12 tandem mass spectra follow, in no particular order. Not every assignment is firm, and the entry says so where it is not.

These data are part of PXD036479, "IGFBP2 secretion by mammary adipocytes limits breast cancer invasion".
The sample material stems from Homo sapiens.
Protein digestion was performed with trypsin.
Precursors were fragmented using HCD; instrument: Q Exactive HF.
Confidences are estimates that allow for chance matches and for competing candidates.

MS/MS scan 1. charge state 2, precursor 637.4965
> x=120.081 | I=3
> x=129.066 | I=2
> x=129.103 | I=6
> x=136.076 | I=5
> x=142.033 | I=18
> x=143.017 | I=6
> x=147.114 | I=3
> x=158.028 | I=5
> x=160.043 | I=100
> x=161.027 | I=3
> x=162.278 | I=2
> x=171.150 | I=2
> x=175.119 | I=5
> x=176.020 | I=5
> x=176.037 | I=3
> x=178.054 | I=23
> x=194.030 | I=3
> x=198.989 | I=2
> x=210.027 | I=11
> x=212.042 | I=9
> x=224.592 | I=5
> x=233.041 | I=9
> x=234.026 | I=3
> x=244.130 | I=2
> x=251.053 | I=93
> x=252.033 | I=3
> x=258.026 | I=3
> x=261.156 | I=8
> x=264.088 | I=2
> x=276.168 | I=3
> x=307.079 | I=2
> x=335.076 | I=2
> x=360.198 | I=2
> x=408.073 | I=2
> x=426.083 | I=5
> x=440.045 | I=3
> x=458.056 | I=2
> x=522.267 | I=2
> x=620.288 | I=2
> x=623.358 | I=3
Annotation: none made
Best hit: no confident match

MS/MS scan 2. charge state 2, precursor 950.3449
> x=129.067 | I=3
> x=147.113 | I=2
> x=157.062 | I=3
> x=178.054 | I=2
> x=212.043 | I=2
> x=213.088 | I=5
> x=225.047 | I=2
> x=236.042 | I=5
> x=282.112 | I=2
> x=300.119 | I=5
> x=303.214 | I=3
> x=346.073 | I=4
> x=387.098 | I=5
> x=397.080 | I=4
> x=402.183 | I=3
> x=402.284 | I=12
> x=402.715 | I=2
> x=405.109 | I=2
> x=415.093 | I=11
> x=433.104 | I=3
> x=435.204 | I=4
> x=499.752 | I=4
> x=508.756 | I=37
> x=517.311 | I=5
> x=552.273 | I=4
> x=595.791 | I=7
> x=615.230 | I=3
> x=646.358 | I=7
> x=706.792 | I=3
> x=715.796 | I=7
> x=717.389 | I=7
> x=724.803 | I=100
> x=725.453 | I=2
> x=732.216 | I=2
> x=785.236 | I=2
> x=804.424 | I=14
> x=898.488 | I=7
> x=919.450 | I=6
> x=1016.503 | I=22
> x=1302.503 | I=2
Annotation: none made
Best hit: unidentified

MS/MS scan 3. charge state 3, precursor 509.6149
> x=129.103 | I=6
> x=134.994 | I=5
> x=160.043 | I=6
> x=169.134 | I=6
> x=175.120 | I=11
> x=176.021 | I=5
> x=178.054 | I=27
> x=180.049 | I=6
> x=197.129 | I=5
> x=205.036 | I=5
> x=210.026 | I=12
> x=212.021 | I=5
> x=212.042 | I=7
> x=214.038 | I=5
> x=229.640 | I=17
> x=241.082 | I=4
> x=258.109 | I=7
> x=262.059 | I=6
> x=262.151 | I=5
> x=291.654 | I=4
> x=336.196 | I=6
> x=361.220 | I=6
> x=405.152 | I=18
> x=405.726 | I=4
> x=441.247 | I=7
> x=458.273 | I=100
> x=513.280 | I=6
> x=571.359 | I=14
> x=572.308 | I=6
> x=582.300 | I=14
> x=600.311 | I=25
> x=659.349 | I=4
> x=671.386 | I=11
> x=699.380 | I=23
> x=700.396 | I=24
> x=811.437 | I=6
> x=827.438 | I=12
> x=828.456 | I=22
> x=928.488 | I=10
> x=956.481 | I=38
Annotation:
m/z 175.120: y1 +R
m/z 827.438: y7
m/z 956.481: y8 +E
m/z 458.273: b4
m/z 229.640: b4^2+
m/z 571.359: b5 +L
m/z 700.396: b6 +E
m/z 441.247: b4-NH3
Best hit: SKNKLEVTVESHR [0.90]

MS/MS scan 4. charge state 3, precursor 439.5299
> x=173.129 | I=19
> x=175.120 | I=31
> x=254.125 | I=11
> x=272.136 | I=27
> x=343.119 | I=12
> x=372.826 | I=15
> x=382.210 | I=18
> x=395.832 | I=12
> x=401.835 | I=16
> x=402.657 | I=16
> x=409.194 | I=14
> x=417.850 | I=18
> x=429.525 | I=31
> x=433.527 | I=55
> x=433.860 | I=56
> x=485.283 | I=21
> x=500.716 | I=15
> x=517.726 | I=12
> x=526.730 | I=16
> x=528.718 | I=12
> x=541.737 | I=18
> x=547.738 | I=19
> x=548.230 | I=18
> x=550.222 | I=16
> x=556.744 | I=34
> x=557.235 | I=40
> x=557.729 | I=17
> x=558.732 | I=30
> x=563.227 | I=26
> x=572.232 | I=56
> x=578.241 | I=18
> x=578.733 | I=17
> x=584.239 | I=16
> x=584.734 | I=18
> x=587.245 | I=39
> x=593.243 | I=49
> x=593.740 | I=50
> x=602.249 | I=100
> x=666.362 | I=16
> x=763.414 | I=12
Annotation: none made
Best hit: no peptide assigned

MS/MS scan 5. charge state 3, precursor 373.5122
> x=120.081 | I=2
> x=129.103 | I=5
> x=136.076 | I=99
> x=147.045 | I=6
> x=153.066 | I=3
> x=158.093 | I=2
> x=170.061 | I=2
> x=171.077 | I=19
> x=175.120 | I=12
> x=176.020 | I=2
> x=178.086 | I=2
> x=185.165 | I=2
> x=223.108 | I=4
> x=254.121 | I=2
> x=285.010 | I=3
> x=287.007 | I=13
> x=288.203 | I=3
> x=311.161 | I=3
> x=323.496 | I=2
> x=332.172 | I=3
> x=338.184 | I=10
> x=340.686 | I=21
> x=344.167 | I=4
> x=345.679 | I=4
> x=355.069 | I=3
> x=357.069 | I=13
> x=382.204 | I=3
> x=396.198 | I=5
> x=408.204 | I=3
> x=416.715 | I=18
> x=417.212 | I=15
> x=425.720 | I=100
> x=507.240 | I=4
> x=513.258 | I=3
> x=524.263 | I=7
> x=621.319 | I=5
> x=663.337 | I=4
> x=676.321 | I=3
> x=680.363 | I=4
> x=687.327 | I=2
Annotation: none made
Best hit: none found

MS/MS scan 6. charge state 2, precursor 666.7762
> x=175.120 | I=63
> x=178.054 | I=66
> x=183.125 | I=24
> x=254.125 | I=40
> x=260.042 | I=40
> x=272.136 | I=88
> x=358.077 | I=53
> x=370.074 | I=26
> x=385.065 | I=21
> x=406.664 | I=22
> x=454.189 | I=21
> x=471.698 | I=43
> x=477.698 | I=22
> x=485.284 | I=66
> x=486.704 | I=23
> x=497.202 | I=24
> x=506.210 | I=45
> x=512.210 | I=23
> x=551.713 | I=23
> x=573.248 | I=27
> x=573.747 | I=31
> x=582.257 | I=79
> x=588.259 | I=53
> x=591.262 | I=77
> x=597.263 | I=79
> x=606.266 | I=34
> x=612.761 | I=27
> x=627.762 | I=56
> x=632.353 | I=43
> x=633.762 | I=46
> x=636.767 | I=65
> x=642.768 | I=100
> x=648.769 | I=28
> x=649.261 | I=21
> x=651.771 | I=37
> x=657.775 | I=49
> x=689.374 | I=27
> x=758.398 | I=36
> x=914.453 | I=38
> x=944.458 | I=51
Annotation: none made
Best hit: not identified

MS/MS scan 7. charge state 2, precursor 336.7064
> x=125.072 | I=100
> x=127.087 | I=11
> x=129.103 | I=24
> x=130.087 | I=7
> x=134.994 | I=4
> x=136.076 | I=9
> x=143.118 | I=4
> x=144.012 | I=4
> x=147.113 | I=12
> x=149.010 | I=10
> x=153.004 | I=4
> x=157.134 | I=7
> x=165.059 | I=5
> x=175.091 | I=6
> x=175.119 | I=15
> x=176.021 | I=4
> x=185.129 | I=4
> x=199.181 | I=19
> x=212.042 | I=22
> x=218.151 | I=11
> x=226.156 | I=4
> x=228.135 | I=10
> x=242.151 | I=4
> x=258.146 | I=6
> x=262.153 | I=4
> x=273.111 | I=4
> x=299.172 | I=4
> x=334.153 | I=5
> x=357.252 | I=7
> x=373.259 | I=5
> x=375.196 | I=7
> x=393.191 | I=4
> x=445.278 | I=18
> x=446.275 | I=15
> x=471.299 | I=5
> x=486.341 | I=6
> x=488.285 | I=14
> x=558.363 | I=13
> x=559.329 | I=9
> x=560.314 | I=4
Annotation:
m/z 147.113: y1 +K
m/z 445.278: y4 +LAN
m/z 558.363: y5 +I
m/z 228.135: b3 +GGI
m/z 129.103: y1-H2O
m/z 130.087: y1-NH3
Best hit: GGILANK [0.30]

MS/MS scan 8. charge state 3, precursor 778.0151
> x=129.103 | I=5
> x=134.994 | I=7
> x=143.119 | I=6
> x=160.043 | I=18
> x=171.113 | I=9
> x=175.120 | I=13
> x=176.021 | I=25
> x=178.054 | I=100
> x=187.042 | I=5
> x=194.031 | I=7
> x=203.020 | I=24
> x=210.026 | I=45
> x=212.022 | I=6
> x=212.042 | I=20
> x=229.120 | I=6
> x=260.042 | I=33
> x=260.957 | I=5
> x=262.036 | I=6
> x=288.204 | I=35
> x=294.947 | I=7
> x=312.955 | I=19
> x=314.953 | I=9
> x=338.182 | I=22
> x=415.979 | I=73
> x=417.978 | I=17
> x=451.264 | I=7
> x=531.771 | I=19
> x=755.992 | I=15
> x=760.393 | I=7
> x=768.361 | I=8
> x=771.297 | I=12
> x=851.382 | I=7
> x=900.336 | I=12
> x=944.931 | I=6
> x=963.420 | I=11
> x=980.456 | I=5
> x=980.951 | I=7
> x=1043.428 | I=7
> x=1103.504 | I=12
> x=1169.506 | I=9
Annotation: none made
Best hit: none found

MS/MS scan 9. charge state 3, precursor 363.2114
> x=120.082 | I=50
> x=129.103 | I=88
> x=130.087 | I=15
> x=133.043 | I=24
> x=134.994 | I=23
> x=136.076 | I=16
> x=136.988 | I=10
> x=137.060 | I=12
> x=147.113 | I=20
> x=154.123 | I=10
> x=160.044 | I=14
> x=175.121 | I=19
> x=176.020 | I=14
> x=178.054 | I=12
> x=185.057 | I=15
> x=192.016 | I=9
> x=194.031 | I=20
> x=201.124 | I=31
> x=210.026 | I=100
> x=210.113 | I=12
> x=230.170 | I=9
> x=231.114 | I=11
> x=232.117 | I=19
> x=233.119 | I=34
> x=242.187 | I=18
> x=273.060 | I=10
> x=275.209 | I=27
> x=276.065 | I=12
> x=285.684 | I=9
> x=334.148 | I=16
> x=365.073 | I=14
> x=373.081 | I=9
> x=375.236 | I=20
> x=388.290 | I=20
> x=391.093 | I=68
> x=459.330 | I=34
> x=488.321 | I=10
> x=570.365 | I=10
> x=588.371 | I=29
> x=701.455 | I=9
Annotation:
m/z 147.113: y1 +K
m/z 275.209: y2 +K
m/z 388.290: y3 +I
m/z 459.330: y4 +A
m/z 230.170: y4^2+
m/z 588.371: y5 +E
m/z 701.455: y6 +I
m/z 129.103: y1-H2O
m/z 130.087: y1-NH3
m/z 570.365: y5-H2O
m/z 285.684: y5-H2O^2+
Best hit: AEWIEAIKK [0.98]

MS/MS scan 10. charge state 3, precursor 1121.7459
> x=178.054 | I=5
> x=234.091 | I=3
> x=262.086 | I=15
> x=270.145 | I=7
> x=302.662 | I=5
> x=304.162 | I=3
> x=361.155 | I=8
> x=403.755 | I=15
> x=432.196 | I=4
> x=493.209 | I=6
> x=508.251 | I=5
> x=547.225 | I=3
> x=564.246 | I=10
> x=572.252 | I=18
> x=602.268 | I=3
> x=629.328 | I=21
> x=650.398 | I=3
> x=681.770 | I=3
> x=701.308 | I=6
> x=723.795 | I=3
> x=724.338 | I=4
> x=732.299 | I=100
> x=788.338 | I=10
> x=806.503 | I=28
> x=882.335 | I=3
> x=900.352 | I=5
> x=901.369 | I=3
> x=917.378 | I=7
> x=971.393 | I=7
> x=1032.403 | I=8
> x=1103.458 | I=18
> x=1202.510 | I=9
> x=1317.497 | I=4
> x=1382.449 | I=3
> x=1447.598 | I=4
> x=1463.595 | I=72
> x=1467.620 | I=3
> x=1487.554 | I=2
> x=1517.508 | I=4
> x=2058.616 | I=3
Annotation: none made
Best hit: unassigned

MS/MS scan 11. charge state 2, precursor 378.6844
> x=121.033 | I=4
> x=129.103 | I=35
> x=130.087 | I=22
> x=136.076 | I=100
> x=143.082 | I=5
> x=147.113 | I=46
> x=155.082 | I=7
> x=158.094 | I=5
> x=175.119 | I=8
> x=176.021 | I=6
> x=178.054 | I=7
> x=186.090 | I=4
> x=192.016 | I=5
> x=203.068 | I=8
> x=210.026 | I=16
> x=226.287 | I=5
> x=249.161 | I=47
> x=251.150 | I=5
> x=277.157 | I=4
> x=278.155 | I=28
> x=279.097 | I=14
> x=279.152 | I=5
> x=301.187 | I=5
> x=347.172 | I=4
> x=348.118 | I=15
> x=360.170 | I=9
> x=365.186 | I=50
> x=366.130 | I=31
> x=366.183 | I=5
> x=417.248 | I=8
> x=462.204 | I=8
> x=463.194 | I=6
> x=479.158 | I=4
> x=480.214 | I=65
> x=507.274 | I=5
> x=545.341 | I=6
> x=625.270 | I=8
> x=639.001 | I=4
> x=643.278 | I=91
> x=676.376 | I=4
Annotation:
m/z 175.119: y1 +R
m/z 643.278: y6
m/z 251.150: b2 +LH
m/z 365.186: b4 +GG
m/z 158.094: y1-NH3
Best hit: LHGGGC[Carbamidomethyl]R [0.40]

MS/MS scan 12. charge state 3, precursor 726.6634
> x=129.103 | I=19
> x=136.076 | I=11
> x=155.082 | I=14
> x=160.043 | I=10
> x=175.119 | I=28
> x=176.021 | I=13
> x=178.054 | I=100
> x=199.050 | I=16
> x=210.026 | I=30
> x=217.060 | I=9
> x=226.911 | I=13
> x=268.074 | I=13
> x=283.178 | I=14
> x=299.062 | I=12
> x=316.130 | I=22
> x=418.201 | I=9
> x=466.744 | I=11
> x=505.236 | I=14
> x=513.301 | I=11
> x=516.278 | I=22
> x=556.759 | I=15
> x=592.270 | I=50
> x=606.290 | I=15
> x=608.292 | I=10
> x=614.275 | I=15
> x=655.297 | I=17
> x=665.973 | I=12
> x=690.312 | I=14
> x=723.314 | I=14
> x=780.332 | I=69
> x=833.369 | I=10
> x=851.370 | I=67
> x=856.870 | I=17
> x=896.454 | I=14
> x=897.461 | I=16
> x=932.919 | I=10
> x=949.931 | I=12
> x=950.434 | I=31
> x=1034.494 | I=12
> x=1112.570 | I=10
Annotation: none made
Best hit: unidentified